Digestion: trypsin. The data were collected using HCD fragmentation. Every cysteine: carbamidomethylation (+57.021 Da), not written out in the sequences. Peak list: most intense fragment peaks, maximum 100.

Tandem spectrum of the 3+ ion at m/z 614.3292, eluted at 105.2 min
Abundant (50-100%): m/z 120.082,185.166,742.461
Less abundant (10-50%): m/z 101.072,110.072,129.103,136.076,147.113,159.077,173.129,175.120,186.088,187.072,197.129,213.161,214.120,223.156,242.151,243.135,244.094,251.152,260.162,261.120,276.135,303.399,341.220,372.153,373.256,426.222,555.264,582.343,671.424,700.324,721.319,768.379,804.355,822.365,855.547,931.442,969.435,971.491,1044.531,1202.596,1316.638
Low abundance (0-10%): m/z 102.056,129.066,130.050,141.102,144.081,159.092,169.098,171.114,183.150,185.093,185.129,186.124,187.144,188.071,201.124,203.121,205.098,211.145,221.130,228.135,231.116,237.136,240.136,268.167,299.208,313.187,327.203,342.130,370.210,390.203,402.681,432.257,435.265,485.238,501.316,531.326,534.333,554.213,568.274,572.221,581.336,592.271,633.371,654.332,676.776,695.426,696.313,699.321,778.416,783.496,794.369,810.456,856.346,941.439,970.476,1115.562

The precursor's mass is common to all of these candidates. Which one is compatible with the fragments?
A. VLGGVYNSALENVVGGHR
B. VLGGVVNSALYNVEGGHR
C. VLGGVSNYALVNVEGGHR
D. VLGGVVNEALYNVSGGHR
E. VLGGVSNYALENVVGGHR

Candidate B.

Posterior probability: 99%
Peak labels: {"Imm-E": 102.06, "Imm-H": 110.07, "Imm-Y": 136.08, "y1": 175.12, "a2": 185.17, "y4-NH3++": 205.10, "b2": 213.16, "int(GGV)": 214.12, "int(LGG)": 228.14, "int(EGG)": 244.09, "a4": 299.21, "int(VVN)": 313.19, "b4": 327.20, "int(GVVN)": 370.21, "y4": 426.22, "y5": 555.26, "y6": 654.33, "y7": 768.38, "y8": 931.44, "y9": 1044.53, "y10": 1115.56, "y11": 1202.60, "y12": 1316.64}